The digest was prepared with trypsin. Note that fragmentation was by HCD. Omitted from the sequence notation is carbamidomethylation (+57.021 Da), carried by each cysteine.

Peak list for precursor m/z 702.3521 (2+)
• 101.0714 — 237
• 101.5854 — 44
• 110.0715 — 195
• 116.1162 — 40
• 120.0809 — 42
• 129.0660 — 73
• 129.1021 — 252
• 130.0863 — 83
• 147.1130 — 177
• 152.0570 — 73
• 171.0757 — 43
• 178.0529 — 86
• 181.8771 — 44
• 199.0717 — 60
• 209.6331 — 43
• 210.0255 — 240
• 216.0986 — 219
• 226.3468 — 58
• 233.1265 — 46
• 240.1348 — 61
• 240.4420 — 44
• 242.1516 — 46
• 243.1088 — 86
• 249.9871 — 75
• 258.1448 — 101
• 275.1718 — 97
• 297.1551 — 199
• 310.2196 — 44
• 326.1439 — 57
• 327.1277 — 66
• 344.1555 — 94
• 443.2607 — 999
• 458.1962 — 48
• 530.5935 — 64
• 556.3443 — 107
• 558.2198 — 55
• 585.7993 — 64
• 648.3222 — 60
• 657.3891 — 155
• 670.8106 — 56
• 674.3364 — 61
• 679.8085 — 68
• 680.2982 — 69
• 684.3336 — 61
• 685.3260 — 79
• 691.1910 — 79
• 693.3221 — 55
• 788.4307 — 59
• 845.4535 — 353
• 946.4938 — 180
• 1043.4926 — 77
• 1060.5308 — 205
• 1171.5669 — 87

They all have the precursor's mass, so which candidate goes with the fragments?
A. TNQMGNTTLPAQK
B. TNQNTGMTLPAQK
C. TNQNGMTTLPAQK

B

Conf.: 99%
Ion assignments: 443.2607 is y4, 845.4535 is y8, 129.1021 is y1-18, 101.0714 is imm. Q, 216.0986 is b2, 1060.5308 is y10, 297.1551 is int. PAQ, 946.4938 is y9, 147.1130 is y1, 657.3891 is y6, 556.3443 is y5, 258.1448 is y2-17, 275.1718 is y2, 344.1555 is b3, 1171.5669 is y11-17, 243.1088 is int. NQ, 130.0863 is y1-17, 327.1277 is b3-17, 585.7993 is y11-18(2+), 199.0717 is b2-17, 788.4307 is y7, 326.1439 is b3-18, 458.1962 is b4